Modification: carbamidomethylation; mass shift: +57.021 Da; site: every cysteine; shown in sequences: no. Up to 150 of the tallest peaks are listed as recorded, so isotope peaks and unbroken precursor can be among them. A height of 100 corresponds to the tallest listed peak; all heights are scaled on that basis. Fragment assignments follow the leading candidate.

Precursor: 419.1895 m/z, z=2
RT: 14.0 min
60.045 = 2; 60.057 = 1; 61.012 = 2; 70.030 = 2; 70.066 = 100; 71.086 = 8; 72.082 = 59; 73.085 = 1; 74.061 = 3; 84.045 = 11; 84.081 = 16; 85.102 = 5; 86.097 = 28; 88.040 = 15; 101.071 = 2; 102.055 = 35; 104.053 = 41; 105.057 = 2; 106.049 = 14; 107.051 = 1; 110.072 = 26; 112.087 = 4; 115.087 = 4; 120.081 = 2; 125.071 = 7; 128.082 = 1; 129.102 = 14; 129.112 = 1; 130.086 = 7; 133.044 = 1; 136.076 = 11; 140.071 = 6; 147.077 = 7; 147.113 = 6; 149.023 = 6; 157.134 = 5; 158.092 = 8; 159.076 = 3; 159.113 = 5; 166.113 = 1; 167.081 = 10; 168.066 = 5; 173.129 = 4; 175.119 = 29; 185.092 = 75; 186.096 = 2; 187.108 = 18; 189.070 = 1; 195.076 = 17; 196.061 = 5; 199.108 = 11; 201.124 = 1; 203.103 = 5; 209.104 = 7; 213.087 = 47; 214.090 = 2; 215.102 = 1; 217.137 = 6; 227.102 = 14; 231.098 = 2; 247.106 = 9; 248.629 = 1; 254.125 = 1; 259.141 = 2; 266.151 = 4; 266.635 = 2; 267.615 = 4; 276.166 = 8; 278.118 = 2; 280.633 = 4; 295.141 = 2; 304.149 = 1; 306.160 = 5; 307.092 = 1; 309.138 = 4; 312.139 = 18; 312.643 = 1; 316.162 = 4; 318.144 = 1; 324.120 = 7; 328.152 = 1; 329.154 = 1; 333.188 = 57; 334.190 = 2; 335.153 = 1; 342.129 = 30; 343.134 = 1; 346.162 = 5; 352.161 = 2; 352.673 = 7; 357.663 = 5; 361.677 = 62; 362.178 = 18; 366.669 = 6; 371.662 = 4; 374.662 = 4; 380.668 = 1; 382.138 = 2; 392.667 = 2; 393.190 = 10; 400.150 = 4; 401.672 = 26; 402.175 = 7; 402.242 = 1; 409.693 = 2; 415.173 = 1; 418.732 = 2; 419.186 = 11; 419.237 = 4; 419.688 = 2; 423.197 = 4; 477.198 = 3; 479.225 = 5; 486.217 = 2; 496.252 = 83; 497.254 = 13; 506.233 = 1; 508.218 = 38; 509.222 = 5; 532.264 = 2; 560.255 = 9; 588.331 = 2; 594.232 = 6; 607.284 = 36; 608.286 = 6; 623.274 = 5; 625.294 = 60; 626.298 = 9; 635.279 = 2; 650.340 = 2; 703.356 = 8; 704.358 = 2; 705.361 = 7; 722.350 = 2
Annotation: 70.066 = immonium P; 74.061 = immonium T; 84.045 = immonium E-H2O; 88.040 = a1; 102.055 = immonium E; 112.087 = immonium R-NH3; 129.112 = immonium R; 136.076 = immonium Y; 158.092 = y1-NH3; 159.076 = GT internal; 175.119 = y1; 185.092 = a2; 186.096 = a2 isotope; 195.076 = b2-H2O; 199.108 = PE-CO internal; 213.087 = b2; 214.090 = b2 isotope; 227.102 = PE internal; 248.629 = y4++; 259.141 = y2-NH3; 276.166 = y2; 304.149 = y5-H2O++; 316.162 = y3-NH3; 324.120 = b3-H2O; 333.188 = y3; 334.190 = y3 isotope; 342.129 = b3; 343.134 = b3 isotope; 352.673 = y6-H2O++; 361.677 = y6++; 362.178 = y6++ isotope; 479.225 = y4-NH3; 496.252 = y4; 497.254 = y4 isotope; 607.284 = y5-H2O; 608.286 = y5-H2O isotope; 625.294 = y5; 626.298 = y5 isotope; 722.350 = y6
Candidate: DPEYGTR
Confidence: secure
PTMs: none
Precursor error: -2.4 ppm
Intensity explained: 57%
Bond coverage: 6 of 6
Order taken from the database: none

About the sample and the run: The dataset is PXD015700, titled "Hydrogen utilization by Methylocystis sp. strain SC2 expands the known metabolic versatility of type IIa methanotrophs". The sample under study is from Methylocystis hydrogenophila. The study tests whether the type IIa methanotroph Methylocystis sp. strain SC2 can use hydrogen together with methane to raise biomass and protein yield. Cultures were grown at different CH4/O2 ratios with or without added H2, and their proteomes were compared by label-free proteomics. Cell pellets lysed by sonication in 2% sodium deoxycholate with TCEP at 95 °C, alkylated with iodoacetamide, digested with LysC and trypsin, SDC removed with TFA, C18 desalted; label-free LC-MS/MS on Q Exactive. The sample: strain: SC2; material: cells. The protease used was trypsin. Mass spectrometer used: Q Exactive.